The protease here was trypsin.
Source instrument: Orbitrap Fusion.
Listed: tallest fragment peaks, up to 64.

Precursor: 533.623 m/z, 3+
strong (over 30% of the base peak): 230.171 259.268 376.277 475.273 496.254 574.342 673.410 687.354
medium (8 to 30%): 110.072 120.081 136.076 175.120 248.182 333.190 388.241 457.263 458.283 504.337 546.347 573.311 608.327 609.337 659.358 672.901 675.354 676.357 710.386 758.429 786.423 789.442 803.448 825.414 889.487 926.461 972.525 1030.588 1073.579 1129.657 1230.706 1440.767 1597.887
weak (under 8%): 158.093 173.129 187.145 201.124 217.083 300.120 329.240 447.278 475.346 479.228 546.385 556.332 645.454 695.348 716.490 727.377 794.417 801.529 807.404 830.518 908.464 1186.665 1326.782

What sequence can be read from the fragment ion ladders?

Since the precursor at m/z 533.623 has charge 3+, its neutral mass is 1597.847 Da.

y ions in order from the C-terminus, measured from water plus a proton (19.018):
y1 175.120: +156.102 = R
y3 333.190: +158.070 = possibly A + S, or G + T (order not shown)
y4 496.254: +163.064 = Y
y5 609.337: +113.083 = L/I
y6 710.386: +101.049 = T
y7 825.414: +115.028 = D
y8 926.461: +101.047 = T
From the last y ion up to MH+: 672.39 = an open gap

Stepping through the b ions from the N-terminus, beginning from a proton (1.007):
b2 388.241: +387.234 = possibly A + S, or G + T, after taking off the terminal +229.16 (order not shown)
b3 475.273: +87.032 = S
b4 574.342: +99.069 = V
b5 673.410: +99.068 = V
b7 889.487: +216.077 = possibly D + T, or E + S (order not shown)

From these steps alone: [gap 387.234]SVVTDTLY[gap 158.070]R. I and L are not distinguished.

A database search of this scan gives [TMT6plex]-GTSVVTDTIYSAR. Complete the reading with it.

387.234 Da is [TMT6plex]-GT, whose residues add up to 387.232.
158.070 Da is SA, whose residues add up to 158.069.
The whole peptide comes to 1597.851 Da, against 1597.847 measured.

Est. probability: 99%
Fragment matches:
136.076 → imm(Y)
158.093 → y1-NH3
173.129 → int VT-CO
175.120 → y1
201.124 → int VT
217.083 → int TD
230.171 → cleaved tag
333.190 → y3
388.241 → b2
447.278 → a3
457.263 → b3-H2O
475.273 → b3
479.228 → y4-NH3
496.254 → y4
546.347 → a4
556.332 → b4-H2O
574.342 → b4
609.337 → y5
673.410 → b5
710.386 → y6
807.404 → y7-H2O
825.414 → y7
889.487 → b7
926.461 → y8
972.525 → b8-H2O
Probable co-eluting peptide: [TMT6plex]-VEDNVLTVARPSDQK[TMT6plex] (4+), giving y1 376.277, b2 458.283, y2 504.337, b3 573.311, b4 687.354, b5 786.423, y5 803.448, y7 1030.588, y8 1129.657, y9 1230.706